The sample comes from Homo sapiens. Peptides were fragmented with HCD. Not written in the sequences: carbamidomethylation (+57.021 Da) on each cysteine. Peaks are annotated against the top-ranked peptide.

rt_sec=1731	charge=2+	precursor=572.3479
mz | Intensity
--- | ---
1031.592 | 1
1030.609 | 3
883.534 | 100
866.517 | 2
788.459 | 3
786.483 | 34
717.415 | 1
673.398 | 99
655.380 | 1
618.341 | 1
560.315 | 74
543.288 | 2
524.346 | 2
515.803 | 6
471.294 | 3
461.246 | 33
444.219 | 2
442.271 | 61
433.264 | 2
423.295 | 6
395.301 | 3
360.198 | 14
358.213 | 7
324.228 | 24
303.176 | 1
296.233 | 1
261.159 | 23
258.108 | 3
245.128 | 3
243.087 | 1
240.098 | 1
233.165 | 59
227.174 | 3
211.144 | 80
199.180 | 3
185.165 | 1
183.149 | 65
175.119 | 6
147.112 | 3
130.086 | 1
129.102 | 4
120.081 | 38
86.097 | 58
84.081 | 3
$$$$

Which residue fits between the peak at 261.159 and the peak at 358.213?
The gap equals 97.054 and corresponds to proline (P), which has a residue mass of 97.053.

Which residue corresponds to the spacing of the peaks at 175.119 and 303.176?
The spacing comes out at 128.057. That corresponds to glutamine (Q), residue mass 128.059.

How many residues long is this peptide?
10 residues long.

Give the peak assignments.
175.12 [y1 +R]; 303.18 [y2 +Q]; 360.20 [y3 +G]; 461.25 [y4 +T]; 560.32 [y5 +V]; 673.40 [y6 +I]; 786.48 [y7 +L]; 883.53 [y8 +P]; 442.27 [y8++]; 1030.61 [y9 +F]; 515.80 [y9++]; 261.16 [b2 +IF]; 358.21 [b3 +P]; 471.29 [b4 +L]; 444.22 [y4-NH3]; 543.29 [y5-NH3]; 866.52 [y8-NH3]; 433.26 [y8-H2O++]; 233.17 [a2]; 183.15 [internal PL-CO]; 199.18 [internal LI-CO]; 211.14 [internal PL]; 227.17 [internal LI]; 245.13 [internal FP]; 324.23 [internal PLI]; 423.30 [internal PLIV]; 524.35 [internal PLIVT]; 86.10 [imm. L/I]; 120.08 [imm. F]

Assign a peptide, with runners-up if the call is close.
IFPLIVTGQR
How sure: near certain, 99%

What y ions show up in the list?
y1, y2, y3, y4, y5, y6, y7, y8 and y9.

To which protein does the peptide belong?
Mitochondrial inner membrane protein OXA1L (OXA1L, Q15070), residues 155 to 164.

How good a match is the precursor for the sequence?
The m/z should be 572.3479 in theory, so the error is +0.1 ppm.

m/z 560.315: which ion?
You are looking at y5 at m/z 560.315, which corresponds to the last 5 residues (VTGQR), charge 1+.